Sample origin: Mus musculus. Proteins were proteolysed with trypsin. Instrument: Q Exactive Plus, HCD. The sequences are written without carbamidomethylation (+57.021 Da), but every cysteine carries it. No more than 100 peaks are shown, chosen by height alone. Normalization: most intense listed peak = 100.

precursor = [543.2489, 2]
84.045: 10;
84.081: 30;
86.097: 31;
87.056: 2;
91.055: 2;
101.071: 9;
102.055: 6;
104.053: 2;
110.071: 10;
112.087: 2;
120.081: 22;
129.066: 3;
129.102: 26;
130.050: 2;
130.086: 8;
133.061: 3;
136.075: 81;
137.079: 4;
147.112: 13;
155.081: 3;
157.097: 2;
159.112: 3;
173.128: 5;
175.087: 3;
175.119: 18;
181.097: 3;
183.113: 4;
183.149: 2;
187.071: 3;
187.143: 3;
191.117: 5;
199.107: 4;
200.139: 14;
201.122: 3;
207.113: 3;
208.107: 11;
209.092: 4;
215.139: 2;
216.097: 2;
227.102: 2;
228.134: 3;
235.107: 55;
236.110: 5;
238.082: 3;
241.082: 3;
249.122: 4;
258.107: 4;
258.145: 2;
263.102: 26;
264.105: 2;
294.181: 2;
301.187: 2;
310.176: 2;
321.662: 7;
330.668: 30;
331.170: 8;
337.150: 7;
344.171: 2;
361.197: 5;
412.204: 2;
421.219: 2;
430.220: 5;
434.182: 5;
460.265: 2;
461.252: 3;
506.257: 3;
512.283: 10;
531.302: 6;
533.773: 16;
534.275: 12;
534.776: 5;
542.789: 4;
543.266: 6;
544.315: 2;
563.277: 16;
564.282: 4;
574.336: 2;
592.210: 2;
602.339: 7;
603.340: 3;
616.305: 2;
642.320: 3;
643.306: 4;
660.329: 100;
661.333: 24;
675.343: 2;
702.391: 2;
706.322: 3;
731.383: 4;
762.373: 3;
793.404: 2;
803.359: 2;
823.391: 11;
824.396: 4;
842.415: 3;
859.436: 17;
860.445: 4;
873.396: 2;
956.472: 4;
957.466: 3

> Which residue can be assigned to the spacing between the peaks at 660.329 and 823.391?
Taking the difference yields 163.062, in agreement with tyrosine (Y), residue mass 163.063.

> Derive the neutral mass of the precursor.
(m/z − 1.00728) × 2 = 1084.483 Da.

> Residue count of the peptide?
9 residues long.

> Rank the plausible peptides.
DFYPGTTER
Est. probability: 0.99
Other contenders: -

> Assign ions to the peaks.
175.119 [y1] | 506.257 [y4] | 563.277 [y5] | 660.329 [y6] | 330.668 [y6++] | 823.391 [y7] | 412.204 [y7++] | 263.102 [b2] | 642.320 [y6-H2O] | 643.306 [y6-NH3] | 321.662 [y6-H2O++] | 235.107 [a2] | 155.081 [internal-PG] | 84.045 [immonium E-H2O] | 102.055 [immonium E] | 112.087 [immonium R-NH3] | 120.081 [immonium F] | 136.075 [immonium Y] | 137.079 [immonium Y 13C] | 236.110 [a2 13C] | 264.105 [b2 13C] | 331.170 [y6++ 13C] | 564.282 [y5 13C] | 661.333 [y6 13C] | 824.396 [y7 13C]
Looks chimeric with: QPQEAAVWR (2+, m/z 542.78): 361.197 [y2] | 460.265 [y3] | 531.302 [y4] | 602.339 [y5] | 731.383 [y6] | 859.436 [y7]